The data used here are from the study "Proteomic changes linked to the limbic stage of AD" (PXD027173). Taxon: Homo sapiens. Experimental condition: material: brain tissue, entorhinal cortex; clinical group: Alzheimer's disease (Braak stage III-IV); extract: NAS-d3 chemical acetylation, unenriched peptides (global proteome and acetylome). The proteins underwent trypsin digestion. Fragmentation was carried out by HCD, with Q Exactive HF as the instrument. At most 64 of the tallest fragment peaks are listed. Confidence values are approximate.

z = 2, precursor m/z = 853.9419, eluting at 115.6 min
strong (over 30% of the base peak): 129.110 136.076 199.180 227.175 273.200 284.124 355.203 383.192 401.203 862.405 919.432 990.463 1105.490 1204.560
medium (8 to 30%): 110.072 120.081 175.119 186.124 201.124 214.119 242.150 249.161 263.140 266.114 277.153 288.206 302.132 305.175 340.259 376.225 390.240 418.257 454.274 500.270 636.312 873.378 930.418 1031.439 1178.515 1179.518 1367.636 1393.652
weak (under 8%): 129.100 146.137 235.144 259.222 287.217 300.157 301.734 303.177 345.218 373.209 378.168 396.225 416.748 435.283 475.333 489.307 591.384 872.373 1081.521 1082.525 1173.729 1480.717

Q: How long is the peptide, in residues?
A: Number of residues: 15.

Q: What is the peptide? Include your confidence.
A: LLLYVDAGPETMTQR (0.99)

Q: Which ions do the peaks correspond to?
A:
  136.076 Imm-Y
  175.119 y1
  199.180 a2
  227.175 b2
  266.114 internal GPE-H2O
  284.124 internal GPE
  303.177 y2
  340.259 b3
  376.225 internal LYV
  378.168 internal YVD
  390.240 internal LLY
  489.307 internal LLYV
  636.312 y5
  862.405 y7
  919.432 y8
  990.463 y9
  1105.490 y10
  1204.560 y11
  1367.636 y12
  1480.717 y13

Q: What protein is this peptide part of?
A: Adenylate kinase isoenzyme 1 (AK1, P00568), residues 114 to 128.

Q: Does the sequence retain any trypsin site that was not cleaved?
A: It has none.

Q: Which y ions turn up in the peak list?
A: y1, y2, y5, y7, y8, y9, y10, y11, y12 and y13.